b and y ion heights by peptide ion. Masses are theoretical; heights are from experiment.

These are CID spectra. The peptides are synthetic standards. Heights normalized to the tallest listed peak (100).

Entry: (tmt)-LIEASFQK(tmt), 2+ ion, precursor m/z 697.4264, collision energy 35
343.254	86	b1
376.276	42	y1
456.338	55	b2
504.334	34	y2
585.381	100	b3
651.403	36	y3
656.418	56	b4
738.435	59	y4
743.450	26	b5
809.472	81	y5
890.518	15	b6
938.514	98	y6
1018.577	30	b7
1051.599	91	y7

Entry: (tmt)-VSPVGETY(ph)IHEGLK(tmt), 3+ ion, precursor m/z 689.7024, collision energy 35
329.239	11	b1
376.276	34	y1
406.745	23	y5^2
416.271	11	b2
463.287	7	y6^2
489.360	15	y2
513.323	5	b3
546.381	100	y3
584.802	8	y7^2
612.392	22	b4
635.326	23	y8^2
669.413	14	b5
675.424	66	y4
696.842	32	b10^2
728.358	12	y10^2
761.363	71	b11^2
777.892	5	y11^2
789.874	17	b12^2
798.456	32	b6
812.483	44	y5
826.418	15	y12^2
846.416	20	b13^2
869.934	9	y13^2
899.504	8	b7
925.567	7	y6
1142.533	13	b8
1168.596	2	y7
1255.617	31	b9
1269.644	1	y8

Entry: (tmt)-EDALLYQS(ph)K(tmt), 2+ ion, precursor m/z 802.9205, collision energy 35
359.213	15	b1
376.276	69	y1
474.240	100	b2
543.274	10	y2
545.277	20	b3
623.818	2	y8^2
658.361	45	b4
671.333	4	y3
771.445	74	b5
834.396	18	y4
934.508	45	b6
947.480	16	y5
1060.564	10	y6
1062.567	27	b7
1131.601	97	y7
1229.565	7	b8
1246.628	10	y8

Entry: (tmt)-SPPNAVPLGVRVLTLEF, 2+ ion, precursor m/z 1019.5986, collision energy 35
317.202	7	b1
625.351	4	b4
659.396	4	b11^2
696.388	14	b5
708.930	2	b12^2
765.472	5	b13^2
795.456	30	b6
812.975	2	y15^2
815.996	7	b14^2
861.501	100	y16^2
872.538	12	b15^2
877.514	3	y7
937.059	42	b16^2
976.583	2	y8
1005.593	1	b8
1033.604	4	y9
1062.615	1	b9
1146.688	1	y10
1161.683	2	b10
1243.741	77	y11
1342.809	9	y12
1413.846	6	y13
1527.889	3	y14
1529.937	1	b13
1624.942	8	y15
1721.995	37	y16

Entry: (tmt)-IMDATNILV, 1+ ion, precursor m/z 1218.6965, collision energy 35
474.295	3	b2
589.322	27	b3
660.359	9	b4
761.406	11	b5
875.449	42	b6
876.450	5	y8
988.534	100	b7
1101.618	83	b8

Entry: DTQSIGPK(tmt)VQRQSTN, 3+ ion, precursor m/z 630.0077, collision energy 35
345.140	4	b3
432.173	3	b4
528.798	2	b8^2
545.257	5	b5
578.332	5	b9^2
595.346	4	y8^2
602.278	9	b6
605.300	7	y5
642.361	1	b10^2
643.873	20	y9^2
672.383	100	y10^2
720.412	5	b11^2
728.925	15	y11^2
733.359	6	y6
772.441	25	y12^2
784.441	3	b12^2
827.957	6	b13^2
832.427	2	y7
836.471	7	y13^2
878.481	15	b14^2

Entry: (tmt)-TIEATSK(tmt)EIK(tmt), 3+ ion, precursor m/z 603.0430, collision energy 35
188.642	3	y1^2
331.218	28	b1
376.276	50	y1
444.302	17	b2
488.334	17	y4^2
489.360	57	y2
531.850	32	y5^2
573.345	59	b3
582.374	44	y6^2
595.363	20	b7^2
617.892	57	y7^2
618.402	54	y3
644.382	12	b4
659.885	100	b8^2
682.414	74	y8^2
716.427	49	b9^2
738.956	89	y9^2
745.429	14	b5
832.461	7	b6
975.660	2	y4
1062.692	4	y5
1163.740	5	y6
1189.719	1	b7
1234.777	2	y7
1318.762	3	b8

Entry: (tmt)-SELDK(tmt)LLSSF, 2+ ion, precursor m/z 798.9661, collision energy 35
317.202	4	b1
446.245	14	b2
516.310	23	b5^2
559.329	26	b3
572.853	46	b6^2
576.347	2	y8^2
629.395	100	b7^2
672.911	65	b8^2
674.356	79	b4
716.427	33	b9^2
923.576	63	y6
1031.614	3	b5
1038.603	8	y7
1144.698	4	b6
1151.687	12	y8
1257.782	3	b7
1280.730	5	y9

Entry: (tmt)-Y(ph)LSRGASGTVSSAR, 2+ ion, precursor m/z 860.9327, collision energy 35
246.156	4	y2
333.188	11	y3
382.698	1	y8^2
418.217	1	y9^2
420.220	27	y4
473.200	32	b1
519.289	23	y5
522.758	5	b7^2
524.778	3	y11^2
551.268	2	b8^2
568.294	4	y12^2
586.284	20	b2
601.792	4	b9^2
620.336	17	y6
624.836	20	y13^2
651.326	6	b10^2
673.316	9	b3
677.358	46	y7
694.842	4	b11^2
738.358	4	b12^2
764.390	71	y8
773.877	42	b13^2
829.417	100	b4
835.427	82	y9
886.439	10	b5
892.448	91	y10
957.476	43	b6
1044.508	5	b7
1048.549	9	y11
1101.529	9	b8
1135.581	19	y12
1202.577	4	b9
1248.666	18	y13
1301.645	10	b10
1388.677	3	b11
1475.709	6	b12
1546.746	17	b13